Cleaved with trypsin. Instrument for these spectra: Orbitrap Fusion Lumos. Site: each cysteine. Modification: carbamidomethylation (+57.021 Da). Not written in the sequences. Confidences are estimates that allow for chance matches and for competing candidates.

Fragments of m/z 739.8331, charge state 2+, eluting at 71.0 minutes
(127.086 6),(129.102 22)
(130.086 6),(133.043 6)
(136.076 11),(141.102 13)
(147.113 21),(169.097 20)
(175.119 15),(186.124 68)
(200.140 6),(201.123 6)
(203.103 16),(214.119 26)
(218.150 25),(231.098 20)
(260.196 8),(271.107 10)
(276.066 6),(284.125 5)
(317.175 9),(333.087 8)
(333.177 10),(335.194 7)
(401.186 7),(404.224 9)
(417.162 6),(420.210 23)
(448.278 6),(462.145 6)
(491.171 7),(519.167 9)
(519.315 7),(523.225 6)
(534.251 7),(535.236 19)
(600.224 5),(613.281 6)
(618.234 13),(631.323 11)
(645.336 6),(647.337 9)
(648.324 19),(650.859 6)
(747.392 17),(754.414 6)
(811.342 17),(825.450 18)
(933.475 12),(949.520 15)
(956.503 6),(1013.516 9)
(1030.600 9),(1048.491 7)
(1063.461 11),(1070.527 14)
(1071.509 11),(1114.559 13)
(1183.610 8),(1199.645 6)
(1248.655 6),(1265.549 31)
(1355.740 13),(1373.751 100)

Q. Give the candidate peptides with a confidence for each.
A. NVGCDWVIDSN[Deamidated]AK [99%]

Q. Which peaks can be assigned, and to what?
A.
  147.113 y1
  218.150 y2
  333.177 y3
  420.210 y4
  535.236 y5
  648.324 y6
  747.392 y7
  933.475 y8
  1048.491 y9
  1265.549 y11
  214.119 b2
  129.102 y1-H2O
  130.086 y1-NH3
  200.140 y2-H2O
  201.123 y2-NH3
  186.124 a2
  333.087 internal GCD
  462.145 internal CDW
  519.167 internal GCDW
  133.043 imm(C(cam))

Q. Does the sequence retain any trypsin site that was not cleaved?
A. No missed sites.

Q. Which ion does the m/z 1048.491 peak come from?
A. The peak at m/z 1048.491 belongs to y9, i.e. the last 9 residues (DWVIDSNAK), charge 1+.

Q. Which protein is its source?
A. Peptidase M12B domain-containing protein (g.35356, A0A1B6GBD3, Cuerna arida), residues 1101 to 1113; number of other genes with the same peptide: 1.